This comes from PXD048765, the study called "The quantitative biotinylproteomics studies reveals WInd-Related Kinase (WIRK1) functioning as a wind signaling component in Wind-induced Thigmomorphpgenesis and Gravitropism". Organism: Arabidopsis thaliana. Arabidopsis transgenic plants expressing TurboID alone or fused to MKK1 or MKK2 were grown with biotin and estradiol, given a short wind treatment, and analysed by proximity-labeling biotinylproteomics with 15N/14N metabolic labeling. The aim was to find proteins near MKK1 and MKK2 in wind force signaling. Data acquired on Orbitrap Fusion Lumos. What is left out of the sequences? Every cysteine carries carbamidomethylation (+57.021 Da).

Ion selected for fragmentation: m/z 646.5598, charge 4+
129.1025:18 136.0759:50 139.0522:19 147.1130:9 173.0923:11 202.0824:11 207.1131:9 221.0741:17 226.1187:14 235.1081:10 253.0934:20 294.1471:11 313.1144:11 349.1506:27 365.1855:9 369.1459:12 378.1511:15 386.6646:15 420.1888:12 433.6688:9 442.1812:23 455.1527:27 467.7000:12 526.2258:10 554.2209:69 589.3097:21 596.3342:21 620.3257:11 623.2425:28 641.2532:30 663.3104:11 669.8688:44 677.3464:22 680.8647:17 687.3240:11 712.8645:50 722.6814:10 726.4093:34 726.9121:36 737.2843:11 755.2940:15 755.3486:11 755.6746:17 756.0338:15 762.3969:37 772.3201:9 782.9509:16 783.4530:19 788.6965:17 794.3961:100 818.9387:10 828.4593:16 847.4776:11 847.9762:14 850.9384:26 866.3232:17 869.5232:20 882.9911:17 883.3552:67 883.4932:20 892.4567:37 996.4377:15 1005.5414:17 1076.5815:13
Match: DHSDVSNQLYANYAIGKDVQAM(ox)K (confident, 99%)
Formula: C110H171N31O39S
Mass error: +1.2 ppm
Ions assigned:
147.1130 → y1
294.1471 → y2
365.1855 → y3
892.4567 → y8
1005.5414 → y9
1076.5815 → y10
620.3257 → y11^2
677.3464 → y12^2
712.8645 → y13^2
794.3961 → y14^2
850.9384 → y15^2
253.0934 → b2
455.1527 → b4
554.2209 → b5
641.2532 → b6
755.2940 → b7
378.1511 → b7^2
883.3552 → b8
442.1812 → b8^2
996.4377 → b9
129.1025 → y1-H2O
828.4593 → y8-CH4SO
680.8647 → y13-CH4SO^2
762.3969 → y14-CH4SO^2
818.9387 → y15-CH4SO^2
623.2425 → b6-H2O
737.2843 → b7-H2O
369.1459 → b7-H2O^2
866.3232 → b8-NH3
433.6688 → b8-NH3^2
526.2258 → a5
202.0824 → int. SN
207.1131 → int. YA-CO
235.1081 → int. YA
349.1506 → int. YAN
420.1888 → int. ANYA
136.0759 → Y immonium